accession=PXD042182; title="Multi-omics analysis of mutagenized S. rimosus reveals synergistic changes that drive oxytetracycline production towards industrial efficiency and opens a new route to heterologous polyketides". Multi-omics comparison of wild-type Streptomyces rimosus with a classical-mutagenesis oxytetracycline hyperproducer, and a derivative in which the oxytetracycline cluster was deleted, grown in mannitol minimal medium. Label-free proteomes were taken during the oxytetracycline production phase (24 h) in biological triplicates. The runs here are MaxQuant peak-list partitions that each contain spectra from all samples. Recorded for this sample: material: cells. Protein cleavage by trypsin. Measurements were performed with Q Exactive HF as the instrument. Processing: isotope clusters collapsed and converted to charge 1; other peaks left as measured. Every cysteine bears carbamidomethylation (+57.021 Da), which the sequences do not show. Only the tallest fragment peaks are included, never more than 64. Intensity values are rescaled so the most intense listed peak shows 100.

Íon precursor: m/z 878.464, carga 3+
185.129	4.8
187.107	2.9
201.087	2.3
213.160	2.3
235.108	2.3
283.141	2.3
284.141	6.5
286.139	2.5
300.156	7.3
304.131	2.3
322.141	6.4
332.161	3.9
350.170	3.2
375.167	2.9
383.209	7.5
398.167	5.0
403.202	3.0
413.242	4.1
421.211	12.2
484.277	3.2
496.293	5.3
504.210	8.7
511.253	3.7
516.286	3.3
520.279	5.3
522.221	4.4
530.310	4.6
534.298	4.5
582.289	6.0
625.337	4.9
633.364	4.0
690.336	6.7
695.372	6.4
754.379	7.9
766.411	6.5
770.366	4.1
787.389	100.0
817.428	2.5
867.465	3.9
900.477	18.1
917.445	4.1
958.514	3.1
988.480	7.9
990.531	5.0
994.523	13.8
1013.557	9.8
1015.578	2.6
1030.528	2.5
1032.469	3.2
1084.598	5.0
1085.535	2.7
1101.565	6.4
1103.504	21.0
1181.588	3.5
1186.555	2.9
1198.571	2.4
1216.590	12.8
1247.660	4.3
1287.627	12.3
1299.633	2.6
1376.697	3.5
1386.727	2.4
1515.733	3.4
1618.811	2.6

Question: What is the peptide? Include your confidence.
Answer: VSYAVLPWVLEEYALLPCGGALGR
Assignment confidence: 99%

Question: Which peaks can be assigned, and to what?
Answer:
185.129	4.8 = int AL
187.107	2.9 = b2
201.087	2.3 = unknown
213.160	2.3 = int VL
235.108	2.3 = int YA
283.141	2.3 = unknown
284.141	6.5 = int PW
286.139	2.5 = unknown
300.156	7.3 = unknown
304.131	2.3 = int SYA-H2O
322.141	6.4 = int SYA
332.161	3.9 = b3-H2O
350.170	3.2 = b3
375.167	2.9 = unknown
383.209	7.5 = int PWV
398.167	5.0 = unknown
403.202	3.0 = b4-H2O
413.242	4.1 = unknown
421.211	12.2 = b4
484.277	3.2 = unknown
496.293	5.3 = int VLPW
504.210	8.7 = unknown
511.253	3.7 = unknown
516.286	3.3 = unknown
520.279	5.3 = b5
522.221	4.4 = unknown
530.310	4.6 = y6
534.298	4.5 = y11-NH3^2
582.289	6.0 = unknown
625.337	4.9 = int PWVLE
633.364	4.0 = b6
690.336	6.7 = y7
695.372	6.4 = unknown
754.379	7.9 = int PWVLEE
766.411	6.5 = unknown
770.366	4.1 = y8-NH3
787.389	100.0 = y8
817.428	2.5 = unknown
867.465	3.9 = unknown
900.477	18.1 = y9
917.445	4.1 = unknown
958.514	3.1 = unknown
988.480	7.9 = unknown
990.531	5.0 = unknown
994.523	13.8 = unknown
1013.557	9.8 = y10
1015.578	2.6 = b9
1030.528	2.5 = unknown
1032.469	3.2 = unknown
1084.598	5.0 = y11
1085.535	2.7 = unknown
1101.565	6.4 = unknown
1103.504	21.0 = unknown
1181.588	3.5 = unknown
1186.555	2.9 = unknown
1198.571	2.4 = unknown
1216.590	12.8 = unknown
1247.660	4.3 = y12
1287.627	12.3 = unknown
1299.633	2.6 = unknown
1376.697	3.5 = y13
1386.727	2.4 = b12
1515.733	3.4 = unknown
1618.811	2.6 = y15

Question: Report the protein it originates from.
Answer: 1,4-dihydroxy-6-naphtoate synthase (mqnD, A0ABY3Z0U3), residues 57 to 80.

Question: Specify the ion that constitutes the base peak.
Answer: Ion y8 is the peak at m/z 787.389: the last 8 residues (PCGGALGR), charge 1+.

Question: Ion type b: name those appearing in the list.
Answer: b2, b3, b4, b5, b6, b9 and b12.